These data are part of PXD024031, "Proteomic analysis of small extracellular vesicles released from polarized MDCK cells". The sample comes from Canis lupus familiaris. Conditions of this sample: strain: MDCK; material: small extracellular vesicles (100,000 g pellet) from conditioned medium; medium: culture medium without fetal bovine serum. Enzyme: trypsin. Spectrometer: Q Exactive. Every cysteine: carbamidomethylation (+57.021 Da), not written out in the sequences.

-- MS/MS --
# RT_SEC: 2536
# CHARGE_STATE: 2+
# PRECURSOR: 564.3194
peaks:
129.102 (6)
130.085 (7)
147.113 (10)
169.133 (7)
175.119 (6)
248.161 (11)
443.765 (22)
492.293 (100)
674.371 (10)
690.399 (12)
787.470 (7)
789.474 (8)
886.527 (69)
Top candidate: SGPVILADEVK (confidence 99%)
Molecular formula: C50H86N12O17
Precursor mass error: +0.8 ppm
Matched intensity: 81%
Bond coverage: 4 of 10
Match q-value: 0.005
Protein: ADP ribosylation factor interacting protein 1 (ARFIP1, A0A8P0NWL7)
Protein's organism: Canis lupus
Measured neutral mass: 1126.624 Da
Fragment matches: 147.11 = y1; 674.37 = y6; 886.53 = y8; 443.77 = y8^2; 492.29 = y9^2; 129.10 = y1-H2O; 130.09 = y1-NH3